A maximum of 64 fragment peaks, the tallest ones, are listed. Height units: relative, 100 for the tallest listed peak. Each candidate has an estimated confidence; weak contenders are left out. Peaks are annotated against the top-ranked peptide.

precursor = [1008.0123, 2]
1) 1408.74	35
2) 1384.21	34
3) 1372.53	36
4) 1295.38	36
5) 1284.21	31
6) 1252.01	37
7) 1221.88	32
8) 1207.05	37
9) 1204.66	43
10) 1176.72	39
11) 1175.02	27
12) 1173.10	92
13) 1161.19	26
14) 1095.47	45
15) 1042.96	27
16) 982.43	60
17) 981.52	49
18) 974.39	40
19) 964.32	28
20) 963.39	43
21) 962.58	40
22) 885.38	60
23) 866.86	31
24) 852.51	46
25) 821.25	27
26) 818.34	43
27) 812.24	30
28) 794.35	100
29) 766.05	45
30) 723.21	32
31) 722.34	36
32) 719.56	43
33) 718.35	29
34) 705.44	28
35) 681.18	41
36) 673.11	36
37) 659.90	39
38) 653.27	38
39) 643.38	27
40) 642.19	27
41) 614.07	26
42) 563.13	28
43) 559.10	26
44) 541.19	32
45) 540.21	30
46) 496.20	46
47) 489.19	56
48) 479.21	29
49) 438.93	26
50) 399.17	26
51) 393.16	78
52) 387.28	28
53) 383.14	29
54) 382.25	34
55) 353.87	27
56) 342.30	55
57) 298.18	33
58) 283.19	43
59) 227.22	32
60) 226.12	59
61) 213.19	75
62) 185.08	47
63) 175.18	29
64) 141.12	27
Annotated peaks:
175.18  y1 +R
393.16  y3 +AF
718.35  y6 +PLD
885.38  y7 +S[Phospho]
982.43  y8 +P
540.21  y9^2 +P
213.19  b2 +LV
342.30  b3 +E
981.52  y9-H3PO4
1095.47  y10-H3PO4
705.44  b7-H2O
185.08  a2
Best match: LVEVPQGVNPPS[Phospho]PLDAFR (99%)
Formula: C88H140N23O29P
Calculated monoisotopic mass: 2013.9925 Da
Precursor mass error: +8.7 ppm
Matched intensity: 23%
Bond coverage: 8 of 17
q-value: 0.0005
Species: Saccharomyces cerevisiae
Neutral mass: 2014.010 Da
Stretches of unproven order: L1-V2, V4-N9, P13-D15, A16-F17

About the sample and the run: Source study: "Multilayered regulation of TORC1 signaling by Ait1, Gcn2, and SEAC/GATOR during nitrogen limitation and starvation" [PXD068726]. Taxonomy: Saccharomyces cerevisiae. The proteins had been digested by trypsin. Measured on Orbitrap Fusion Lumos. Fragments were measured at unit resolution, so match them within 0.5 m/z.